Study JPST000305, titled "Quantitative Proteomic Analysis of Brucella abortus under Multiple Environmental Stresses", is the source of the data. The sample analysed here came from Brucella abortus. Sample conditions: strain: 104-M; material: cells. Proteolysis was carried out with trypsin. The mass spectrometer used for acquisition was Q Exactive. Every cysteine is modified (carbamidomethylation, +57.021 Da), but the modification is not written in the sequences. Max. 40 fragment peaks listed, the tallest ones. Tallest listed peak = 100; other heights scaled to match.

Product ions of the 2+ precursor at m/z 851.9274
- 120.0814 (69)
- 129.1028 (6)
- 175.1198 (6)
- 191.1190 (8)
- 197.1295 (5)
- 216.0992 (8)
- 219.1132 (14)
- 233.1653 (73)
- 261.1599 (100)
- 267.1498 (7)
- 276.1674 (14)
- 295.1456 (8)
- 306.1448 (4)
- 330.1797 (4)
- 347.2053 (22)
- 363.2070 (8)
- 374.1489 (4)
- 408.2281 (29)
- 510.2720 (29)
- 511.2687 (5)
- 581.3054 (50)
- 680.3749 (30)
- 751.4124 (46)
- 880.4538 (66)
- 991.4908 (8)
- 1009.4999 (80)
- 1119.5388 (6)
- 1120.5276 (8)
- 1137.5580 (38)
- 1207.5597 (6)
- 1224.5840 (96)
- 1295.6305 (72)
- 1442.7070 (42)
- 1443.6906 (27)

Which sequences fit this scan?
{"LFFASQEEAVAYATR": "99%"}

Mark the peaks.
| m/z | ion |
|---|---|
| 120.0814 | imm. F |
| 175.1198 | y1 |
| 191.1190 | int. FA-CO |
| 216.0992 | int. SQ |
| 219.1132 | int. FA |
| 233.1653 | a2 |
| 261.1599 | b2 |
| 267.1498 | int. FF-CO |
| 276.1674 | y2 |
| 295.1456 | int. FF |
| 306.1448 | int. FAS |
| 330.1797 | y3-NH3 |
| 347.2053 | y3 |
| 408.2281 | b3 |
| 510.2720 | y4 |
| 581.3054 | y5 |
| 680.3749 | y6 |
| 751.4124 | y7 |
| 880.4538 | y8 |
| 991.4908 | y9-H2O |
| 1009.4999 | y9 |
| 1119.5388 | y10-H2O |
| 1120.5276 | y10-NH3 |
| 1137.5580 | y10 |
| 1207.5597 | y11-NH3 |
| 1224.5840 | y11 |
| 1295.6305 | y12 |
| 1442.7070 | y13 |

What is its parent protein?
Oxidoreductase, hypothetical (BruAb1_0738, Q57E22), residues 53 to 67.

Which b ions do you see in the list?
b2 and b3.

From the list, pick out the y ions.
y1, y2, y3, y4, y5, y6, y7, y8, y9, y10, y11, y12 and y13.

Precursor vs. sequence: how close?
We calculate m/z 851.9254, so the error is +2.4 ppm.